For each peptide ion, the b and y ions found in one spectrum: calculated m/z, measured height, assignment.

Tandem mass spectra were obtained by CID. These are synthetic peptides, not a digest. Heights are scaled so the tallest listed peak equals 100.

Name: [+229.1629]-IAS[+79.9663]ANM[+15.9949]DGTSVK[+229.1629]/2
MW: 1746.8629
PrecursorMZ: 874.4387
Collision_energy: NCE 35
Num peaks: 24
343.254 11 b1
376.276 30 y1
414.291 10 b2
475.344 6 y2
491.757 3 y7^2
548.779 1 y8^2
562.376 9 y3
581.290 1 b3
584.297 1 y9^2
663.424 3 y4
703.315 7 y11^2
720.445 100 y5
766.370 7 b5
835.472 9 y6
913.405 8 b6
982.508 4 y7
1028.432 45 b7
1085.454 1 b8
1096.551 8 y8
1167.588 25 y9
1273.533 2 b10
1334.586 5 y10
1372.602 4 b11
1405.623 4 y11

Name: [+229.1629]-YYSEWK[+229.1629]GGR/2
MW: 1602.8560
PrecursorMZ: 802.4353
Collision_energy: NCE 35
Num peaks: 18
289.162 1 y3
393.234 10 b1
416.753 1 y5^2
556.297 7 b2
606.322 5 y8^2
643.329 5 b3
646.420 7 y4
658.358 7 b6^2
686.869 6 b7^2
715.379 13 b8^2
772.371 100 b4
832.499 24 y5
958.451 5 b5
961.542 3 y6
1048.574 9 y7
1211.637 13 y8
1315.709 2 b6
1429.752 7 b8

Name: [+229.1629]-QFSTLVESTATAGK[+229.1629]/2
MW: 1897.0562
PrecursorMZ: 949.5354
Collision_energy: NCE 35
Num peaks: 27
358.229 40 b1
376.276 23 y1
433.297 43 y2
504.334 37 y3
505.297 34 b2
592.329 29 b3
605.382 34 y4
676.419 40 y5
693.377 60 b4
770.925 6 y13^2
777.467 43 y6
806.461 86 b5
864.499 91 y7
905.529 97 b6
993.541 100 y8
1034.572 63 b7
1092.610 77 y9
1121.604 20 b8
1205.694 51 y10
1222.652 9 b9
1293.689 14 b10
1306.742 26 y11
1393.774 40 y12
1394.736 40 b11
1465.774 3 b12
1522.795 14 b13
1540.842 43 y13

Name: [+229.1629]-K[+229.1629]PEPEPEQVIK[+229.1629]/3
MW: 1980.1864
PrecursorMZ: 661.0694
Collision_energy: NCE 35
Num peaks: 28
294.218 5 b1^2
342.744 1 b2^2
376.276 32 y1
407.265 53 b3^2
455.792 6 b4^2
471.795 18 y6^2
489.360 46 y2
520.313 100 b5^2
536.316 1 y7^2
568.839 6 b6^2
584.842 7 y8^2
587.428 29 b1
588.428 35 y3
633.361 42 b7^2
649.364 7 y9^2
684.481 2 b2
697.390 61 b8^2
716.487 19 y4
746.924 43 b9^2
803.466 16 b10^2
813.523 15 b3
845.529 3 y5
942.582 34 y6
1039.619 23 b5
1071.625 1 y7
1168.677 12 y8
1265.714 2 b7
1394.773 4 y10

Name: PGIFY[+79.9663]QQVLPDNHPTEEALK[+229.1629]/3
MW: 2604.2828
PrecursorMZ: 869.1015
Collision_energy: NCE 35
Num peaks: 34
376.276 41 y1
415.234 3 b4
489.360 10 y2
508.795 5 y7^2
560.397 23 y3
577.324 5 y8^2
634.346 23 y9^2
658.264 10 b5
689.440 8 y4
691.859 8 y10^2
740.386 100 y11^2
786.322 15 b6
795.361 26 b13^2
796.928 38 y12^2
818.482 18 y5
846.462 13 y13^2
894.411 10 b15^2
910.491 5 y14^2
914.381 13 b7
919.530 5 y6
958.933 10 b16^2
974.521 8 y15^2
1013.449 26 b8
1016.583 33 y7
1023.454 5 b17^2
1058.972 5 b18^2
1096.035 8 y16^2
1115.514 10 b19^2
1126.533 36 b9
1153.641 3 y8
1169.570 21 y17^2
1223.586 3 b10
1226.112 10 y18^2
1338.613 5 b11

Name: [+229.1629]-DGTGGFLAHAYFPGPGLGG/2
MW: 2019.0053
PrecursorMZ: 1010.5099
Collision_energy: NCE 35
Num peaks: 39
345.197 5 b1
400.219 14 y5
457.241 5 y6
503.266 1 b3
536.764 4 y11^2
543.282 4 b9^2
554.293 74 y7
578.801 8 b10^2
617.309 1 b5
660.333 12 b11^2
701.362 24 y8
702.359 7 y14^2
733.867 18 b12^2
759.380 2 y16^2
764.378 6 b6
782.393 3 b13^2
809.904 1 y17^2
810.904 11 b14^2
838.415 2 y18^2
859.430 4 b15^2
864.425 5 y9
877.462 15 b7
887.941 18 b16^2
935.462 6 y10
944.483 25 b17^2
948.499 18 b8
972.994 21 b18^2
1072.521 8 y11
1085.558 20 b9
1143.558 4 y12
1156.595 20 b10
1256.642 3 y13
1319.658 42 b11
1460.732 1 y15
1466.727 100 b12
1517.754 1 y16
1563.779 2 b13
1620.801 7 b14
1675.823 5 y18

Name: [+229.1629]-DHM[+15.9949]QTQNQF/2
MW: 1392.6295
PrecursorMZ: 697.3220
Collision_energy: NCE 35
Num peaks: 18
294.145 3 y2
345.197 5 b1
408.188 6 y3
429.702 2 b5^2
482.256 12 b2
493.732 7 b6^2
536.246 4 y4
550.753 32 b7^2
614.783 100 b8^2
629.291 8 b3
637.294 7 y5
757.350 15 b4
765.353 2 y6
858.398 12 b5
912.388 4 y7
986.456 25 b6
1049.447 2 y8
1100.499 14 b7

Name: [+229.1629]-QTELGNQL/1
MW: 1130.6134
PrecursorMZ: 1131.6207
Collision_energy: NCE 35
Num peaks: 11
358.229 8 b1
431.225 2 y4
459.276 9 b2
544.309 4 y5
588.319 40 b3
673.352 6 y6
701.403 35 b4
758.425 20 b5
774.399 2 y7
872.468 42 b6
1000.526 100 b7

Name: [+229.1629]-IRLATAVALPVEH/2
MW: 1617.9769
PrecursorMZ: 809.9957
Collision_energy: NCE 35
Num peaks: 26
285.119 5 y2
384.188 2 y3
428.284 1 b6^2
477.819 2 b7^2
481.241 45 y4
499.355 2 b2
513.337 14 b8^2
569.879 25 b9^2
594.325 7 y5
618.406 8 b10^2
665.362 8 y6
667.940 17 b11^2
683.477 3 b4
732.461 68 b12^2
764.430 4 y7
784.524 6 b5
835.467 2 y8
855.561 4 b6
936.515 2 y9
954.630 14 b7
1025.667 17 b8
1120.636 2 y11
1138.751 100 b9
1235.804 1 b10
1334.872 13 b11
1463.915 26 b12

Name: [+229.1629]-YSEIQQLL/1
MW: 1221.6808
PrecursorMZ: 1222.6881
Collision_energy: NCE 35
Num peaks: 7
393.234 3 b1
480.266 4 b2
609.308 23 b3
722.392 22 b4
850.451 33 b5
978.509 68 b6
1091.593 100 b7